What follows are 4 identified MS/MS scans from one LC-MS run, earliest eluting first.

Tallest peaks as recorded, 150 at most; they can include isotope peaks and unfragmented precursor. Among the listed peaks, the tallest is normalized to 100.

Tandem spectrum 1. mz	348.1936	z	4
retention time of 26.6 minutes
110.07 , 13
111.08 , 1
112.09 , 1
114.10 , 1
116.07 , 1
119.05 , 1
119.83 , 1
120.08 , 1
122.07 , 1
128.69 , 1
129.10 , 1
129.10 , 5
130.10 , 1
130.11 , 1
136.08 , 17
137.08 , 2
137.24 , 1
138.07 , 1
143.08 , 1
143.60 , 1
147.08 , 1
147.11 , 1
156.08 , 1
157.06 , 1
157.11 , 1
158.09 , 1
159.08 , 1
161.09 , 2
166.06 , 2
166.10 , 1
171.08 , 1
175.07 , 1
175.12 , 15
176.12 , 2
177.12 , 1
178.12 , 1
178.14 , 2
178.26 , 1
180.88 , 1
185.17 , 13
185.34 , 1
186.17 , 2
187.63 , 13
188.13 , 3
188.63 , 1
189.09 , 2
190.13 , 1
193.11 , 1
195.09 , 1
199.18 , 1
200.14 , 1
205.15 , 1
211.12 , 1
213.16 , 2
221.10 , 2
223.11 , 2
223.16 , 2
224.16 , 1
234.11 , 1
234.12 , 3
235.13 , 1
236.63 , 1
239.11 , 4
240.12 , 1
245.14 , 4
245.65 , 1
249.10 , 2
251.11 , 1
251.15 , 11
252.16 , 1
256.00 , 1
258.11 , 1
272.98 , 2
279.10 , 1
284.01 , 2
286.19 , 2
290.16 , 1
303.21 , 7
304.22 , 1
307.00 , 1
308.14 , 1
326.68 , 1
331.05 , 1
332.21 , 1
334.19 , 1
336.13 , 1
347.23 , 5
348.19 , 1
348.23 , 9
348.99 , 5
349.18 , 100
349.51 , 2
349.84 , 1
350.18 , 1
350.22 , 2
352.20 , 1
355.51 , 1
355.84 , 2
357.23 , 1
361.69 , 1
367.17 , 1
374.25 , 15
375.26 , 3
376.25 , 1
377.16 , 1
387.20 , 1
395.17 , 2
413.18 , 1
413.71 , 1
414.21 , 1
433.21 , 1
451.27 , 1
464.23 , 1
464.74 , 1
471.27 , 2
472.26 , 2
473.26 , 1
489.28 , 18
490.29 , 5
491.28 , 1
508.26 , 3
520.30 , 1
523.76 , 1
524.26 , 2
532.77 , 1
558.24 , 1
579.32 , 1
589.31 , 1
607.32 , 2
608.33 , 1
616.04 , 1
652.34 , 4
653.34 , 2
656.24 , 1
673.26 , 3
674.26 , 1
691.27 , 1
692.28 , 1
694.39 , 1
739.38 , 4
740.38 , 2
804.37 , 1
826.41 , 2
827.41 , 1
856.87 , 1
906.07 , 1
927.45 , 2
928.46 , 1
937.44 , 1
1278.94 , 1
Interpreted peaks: y1 +R (175.12); y2 +K (303.21); y3 +A (374.25); y3^2+ (187.63); y4 +D (489.28); y4^2+ (245.14); y5 +Y (652.34); y5^2+ (326.68); y6 +S (739.38); y7 +S (826.41); y7^2+ (413.71); y8 +T (927.45); y8^2+ (464.23); y9^2+ +H (532.77); y9^3+ (355.51); y10^2+ +L (589.31); b2 +LV (213.16); b11^2+ (608.33); y1-H2O (157.11); y1-NH3 (158.09); y2-NH3 (286.19); y2-NH3^2+ (143.60); y3-NH3 (357.23); y4-H2O (471.27); y4-NH3 (472.26); y4-NH3^2+ (236.63); y9-H2O^2+ (523.76); a2 (185.17); internal SS-CO (147.08); internal SS-H2O (157.06); internal TS-CO (161.09); internal TS-H2O (171.08); internal SS (175.07); internal TS (189.09); internal AK (200.14); internal HT-CO (211.12); internal HT-H2O (221.10); internal LH-CO (223.16); internal HT (239.11); internal LH (251.15); internal YD (279.10); internal LHT-H2O (334.19); internal VLH (350.22); internal LHT (352.20); internal HTSS (413.18); internal VLHT (451.27); immonium H (110.07); immonium R-NH3 (112.09); immonium Y (136.08); immonium H 13C (111.08); immonium Y 13C (137.08); y1 13C (176.12); y1 13C2 (177.12); a2 13C (186.17); y3^2+ 13C (188.13); y3^2+ 13C2 (188.63); internal LH-CO 13C (224.16); internal HT 13C (240.12); y4^2+ 13C (245.65); internal LH 13C (252.16); y2 13C (304.22); y3 13C (375.26); y7^2+ 13C (414.21); y8^2+ 13C (464.74); y4-NH3 13C (473.26); y5 13C (653.34); y6 13C (740.38); y7 13C (827.41); y8 13C (928.46)
Candidate: LVLHTSSYDAKR, probability 99%
Modifications: none | Mass error: +2.9 ppm | Share of listed intensity explained: 51% | Order taken from the database: L1-V2

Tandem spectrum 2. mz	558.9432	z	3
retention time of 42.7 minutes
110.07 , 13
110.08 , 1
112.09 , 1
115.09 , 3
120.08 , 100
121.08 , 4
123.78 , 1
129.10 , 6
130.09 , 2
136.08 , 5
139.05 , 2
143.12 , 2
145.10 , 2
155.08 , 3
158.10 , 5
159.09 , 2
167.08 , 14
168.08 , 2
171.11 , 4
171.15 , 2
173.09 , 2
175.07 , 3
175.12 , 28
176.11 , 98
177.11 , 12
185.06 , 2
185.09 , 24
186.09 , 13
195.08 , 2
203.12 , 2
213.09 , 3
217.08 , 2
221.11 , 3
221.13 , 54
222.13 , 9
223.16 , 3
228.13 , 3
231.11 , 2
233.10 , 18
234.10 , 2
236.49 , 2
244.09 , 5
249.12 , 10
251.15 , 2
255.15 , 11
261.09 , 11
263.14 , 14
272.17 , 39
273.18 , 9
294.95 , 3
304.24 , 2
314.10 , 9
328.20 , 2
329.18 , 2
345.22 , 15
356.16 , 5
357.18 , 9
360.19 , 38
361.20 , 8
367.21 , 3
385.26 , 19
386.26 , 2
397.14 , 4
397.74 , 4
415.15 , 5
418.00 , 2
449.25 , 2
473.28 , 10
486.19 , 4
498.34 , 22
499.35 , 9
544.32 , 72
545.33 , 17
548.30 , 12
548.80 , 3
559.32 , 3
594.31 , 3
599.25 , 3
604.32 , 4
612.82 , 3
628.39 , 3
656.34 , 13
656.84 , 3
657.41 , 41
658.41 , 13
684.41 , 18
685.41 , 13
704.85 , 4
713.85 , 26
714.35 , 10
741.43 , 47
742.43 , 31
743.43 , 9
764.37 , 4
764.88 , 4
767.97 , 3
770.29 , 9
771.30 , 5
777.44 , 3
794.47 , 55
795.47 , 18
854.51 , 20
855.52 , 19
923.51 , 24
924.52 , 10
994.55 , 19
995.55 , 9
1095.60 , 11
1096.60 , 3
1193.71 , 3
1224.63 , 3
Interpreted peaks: y1 +R (175.12); y3 +GL (345.22); y4 +Q (473.28); y5 +A (544.32); y6 +I (657.41); y7 +H (794.47); y7^2+ (397.74); y8 +E (923.51); y9 +A (994.55); y10 +T (1095.60); y10^2+ (548.30); y11 +E (1224.63); y11^2+ (612.82); y12^2+ +S (656.34); y13^2+ +N(+0.98) (713.85); y14^2+ +T (764.37); b2 +FT (249.12); y1-NH3 (158.10); y3-NH3 (328.20); y7-NH3 (777.44); y13-H2O^2+ (704.85); b2-H2O (231.11); a2 (221.13); internal GL-CO (143.12); internal TA-CO (145.10); internal TA-H2O (155.08); internal GL (171.11); internal TA (173.09); internal TN(+0.98) (217.08); internal HI-CO (223.16); internal HI (251.15); immonium H (110.07); immonium R-NH3 (112.09); immonium F (120.08); immonium F 13C (121.08); a2 13C (222.13); y5 13C (545.33); y10^2+ 13C (548.80); y12^2+ 13C (656.84); y6 13C (658.41); y13^2+ 13C (714.35); y7 13C (795.47); y8 13C (924.52); y9 13C (995.55); y10 13C (1096.60)
Candidate: FTN(+0.98)SETAEHIAQGLR, probability 99%
Modifications: deamidation on N3 | Mass error: +4.1 ppm | Share of listed intensity explained: 50% | Order taken from the database: G13-L14

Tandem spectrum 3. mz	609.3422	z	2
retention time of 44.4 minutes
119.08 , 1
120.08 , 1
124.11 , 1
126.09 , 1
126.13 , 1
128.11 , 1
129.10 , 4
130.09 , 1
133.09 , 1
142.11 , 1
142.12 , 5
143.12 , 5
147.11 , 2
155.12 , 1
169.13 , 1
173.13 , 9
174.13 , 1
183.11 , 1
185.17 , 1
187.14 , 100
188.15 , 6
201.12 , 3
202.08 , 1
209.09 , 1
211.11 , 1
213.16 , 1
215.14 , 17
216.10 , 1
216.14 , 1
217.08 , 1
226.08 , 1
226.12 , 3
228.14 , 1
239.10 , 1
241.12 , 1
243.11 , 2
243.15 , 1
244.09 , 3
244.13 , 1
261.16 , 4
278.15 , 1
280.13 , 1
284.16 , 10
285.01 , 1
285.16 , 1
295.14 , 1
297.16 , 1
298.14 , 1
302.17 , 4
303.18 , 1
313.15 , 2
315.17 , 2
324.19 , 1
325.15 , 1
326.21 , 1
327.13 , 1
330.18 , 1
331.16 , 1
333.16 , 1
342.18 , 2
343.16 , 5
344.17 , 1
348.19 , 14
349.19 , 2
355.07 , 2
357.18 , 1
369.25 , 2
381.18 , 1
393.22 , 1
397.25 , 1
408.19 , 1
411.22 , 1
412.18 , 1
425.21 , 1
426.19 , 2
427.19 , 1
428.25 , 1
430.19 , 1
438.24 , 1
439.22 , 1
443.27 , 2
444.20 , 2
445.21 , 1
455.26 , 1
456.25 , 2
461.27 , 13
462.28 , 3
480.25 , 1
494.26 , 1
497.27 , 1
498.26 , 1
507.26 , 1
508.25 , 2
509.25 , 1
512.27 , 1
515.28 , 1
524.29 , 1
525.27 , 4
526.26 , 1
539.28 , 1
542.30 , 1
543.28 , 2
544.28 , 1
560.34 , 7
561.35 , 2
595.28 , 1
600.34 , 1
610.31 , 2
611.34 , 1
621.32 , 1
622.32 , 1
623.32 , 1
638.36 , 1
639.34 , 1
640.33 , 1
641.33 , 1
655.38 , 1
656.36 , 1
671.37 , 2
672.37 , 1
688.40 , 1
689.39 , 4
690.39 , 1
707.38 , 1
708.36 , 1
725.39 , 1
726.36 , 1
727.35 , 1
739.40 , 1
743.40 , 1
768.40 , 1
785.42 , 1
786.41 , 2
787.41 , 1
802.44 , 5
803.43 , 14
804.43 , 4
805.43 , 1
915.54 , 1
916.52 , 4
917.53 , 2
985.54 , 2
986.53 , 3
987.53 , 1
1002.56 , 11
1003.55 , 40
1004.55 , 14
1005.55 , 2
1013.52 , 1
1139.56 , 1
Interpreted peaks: y1 +K (147.11); y2 +N (261.16); y3 +S (348.19); y4 +L (461.27); y5 +V (560.34); y6 +Q(+0.98) (689.39); y7 +N (803.43); y8 +I (916.52); y9 +S (1003.55); b2 +TI (215.14); b3 +S (302.17); y1-H2O (129.10); y1-NH3 (130.09); y2-H2O (243.15); y2-NH3 (244.13); y3-H2O (330.18); y3-NH3 (331.16); y6-H2O (671.37); y7-H2O (785.42); y7-NH3 (786.41); y7-H2O^2+ (393.22); y9-H2O (985.54); y9-NH3 (986.53); b3-H2O (284.16); b4-H2O (397.25); b5-NH3 (512.27); b6-H2O (640.33); b7-H2O (739.40); a2 (187.14); prec-H2O^2+ (600.34); internal IS-CO (173.13); internal IS-H2O (183.11); internal VL-CO (185.17); internal IS (201.12); internal SN (202.08); internal VL (213.16); internal NQ(+0.98)-CO (216.10); internal IN (228.14); internal NQ(+0.98) (244.09); internal SIN-H2O (297.16); internal SIN (315.17); internal NQ(+0.98)V (343.16); internal INQ(+0.98) (357.18); internal ISIN (428.25); internal INQ(+0.98)V (456.25); internal IS-CO 13C (174.13); a2 13C (188.15); b2 13C (216.14); b3-H2O 13C (285.16); b3 13C (303.18); internal NQ(+0.98)V 13C (344.17); y3 13C (349.19); y4 13C (462.28); y5 13C (561.35); b6-H2O 13C (641.33); y6 13C (690.39); y7-NH3 13C (787.41); y7 13C (804.43); y7 13C2 (805.43); y8 13C (917.53); y9-NH3 13C (987.53); y9 13C (1004.55); y9 13C2 (1005.55)
Candidate: TISINQ(+0.98)VLSNK, probability 90%; or TISIN(+0.98)QVLSNK, probability 10%
The doubt is over which residue is modified.
Modifications: deamidation on Q6 | Mass error: +2.9 ppm | Share of listed intensity explained: 78% | Order taken from the database: T1-I2

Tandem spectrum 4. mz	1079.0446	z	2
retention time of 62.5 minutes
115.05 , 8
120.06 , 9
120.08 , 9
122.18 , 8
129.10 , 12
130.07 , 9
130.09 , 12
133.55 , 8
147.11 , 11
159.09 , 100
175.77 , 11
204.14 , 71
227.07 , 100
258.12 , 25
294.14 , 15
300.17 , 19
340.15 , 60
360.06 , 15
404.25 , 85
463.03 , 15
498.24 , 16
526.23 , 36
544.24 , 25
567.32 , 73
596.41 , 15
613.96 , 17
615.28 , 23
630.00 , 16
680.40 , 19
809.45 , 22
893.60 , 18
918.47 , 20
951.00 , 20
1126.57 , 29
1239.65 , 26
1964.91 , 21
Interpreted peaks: y1 +K (147.11); y2 +G (204.14); y4 +SL (404.25); y5 +Y (567.32); y6 +I (680.40); y7 +E (809.45); y9 +MW (1126.57); y10 +L (1239.65); b4 (544.24); b5 +A (615.28); y1-H2O (129.10); y1-NH3 (130.09); b2-H2O (227.07); b3-H2O (340.15); b4-H2O (526.23); internal WA (258.12); internal IW (300.17); immonium F (120.08); immonium W (159.09)
Candidate: (+42.01)-SDIWAFGVLMWEIYSLGK, probability 99%
Modifications: acetylation on the N-terminus | Mass error: +4.4 ppm | Share of listed intensity explained: 76% | Order taken from the database: S1-W4, F6-V8, M10-W11, S15-L16

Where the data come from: This sample is of Homo sapiens origin. Proteolysis: trypsin. Fragmented by HCD.